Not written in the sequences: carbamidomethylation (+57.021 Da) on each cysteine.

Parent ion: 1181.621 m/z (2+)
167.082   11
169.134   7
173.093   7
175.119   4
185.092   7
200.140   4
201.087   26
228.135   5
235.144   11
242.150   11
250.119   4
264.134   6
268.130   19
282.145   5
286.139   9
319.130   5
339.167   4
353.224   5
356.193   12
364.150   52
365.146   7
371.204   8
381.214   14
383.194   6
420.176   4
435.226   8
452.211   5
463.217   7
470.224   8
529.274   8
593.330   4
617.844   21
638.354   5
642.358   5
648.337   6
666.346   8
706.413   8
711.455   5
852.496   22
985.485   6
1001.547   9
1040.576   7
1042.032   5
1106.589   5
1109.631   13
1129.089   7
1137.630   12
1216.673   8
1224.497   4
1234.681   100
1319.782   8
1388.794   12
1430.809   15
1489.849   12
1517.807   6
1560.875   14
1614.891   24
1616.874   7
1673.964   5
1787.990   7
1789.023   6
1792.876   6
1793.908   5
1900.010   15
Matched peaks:
- 371.20: y3
- 529.27: y5
- 642.36: y6
- 852.50: y8
- 1040.58: y10
- 1137.63: y11
- 1234.68: y12
- 617.84: y12++
- 1430.81: y14
- 1614.89: y16
- 1900.01: y19
- 201.09: b2
- 364.15: b3
- 463.22: b4
- 1216.67: y12-H2O
- 173.09: a2
- 435.23: a4
- 167.08: int. PS-H2O
- 185.09: int. PS
- 264.13: int. PSP-H2O
- 268.13: int. PST-H2O
- 282.15: int. PSP
- 286.14: int. PST
- 381.21: int. PSPV
- 383.19: int. PSTP
- 470.22: int. PSTPS
- 593.33: int. PPSTPL
Shortlist:
1. AEYVPSTPSPVPPSTPLLSAHSK, high, 99%
PTMs: none; Calculated monoisotopic mass: 2361.2216 Da; Share of listed intensity explained: 63%; Protein match: Angiomotin (AMOT, Q4VCS5); Position in protein: 834-856; Organism: Homo sapiens; Precursor neutral mass: 2361.227 Da; Residues the ladder does not order: A1-E2, P5-T7, P8-S9, P10-V11, S14-T15, P16-L17, S19-A20, H21-K23

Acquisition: Organism(s): Homo sapiens. Recorded for this sample: material: in vitro kinase reaction (recombinant GST-HIF1a); treatment: kinase: PLK1 T210D (active). enzyme=trypsin. The spectra come from Q Exactive, and fragmentation was by HCD.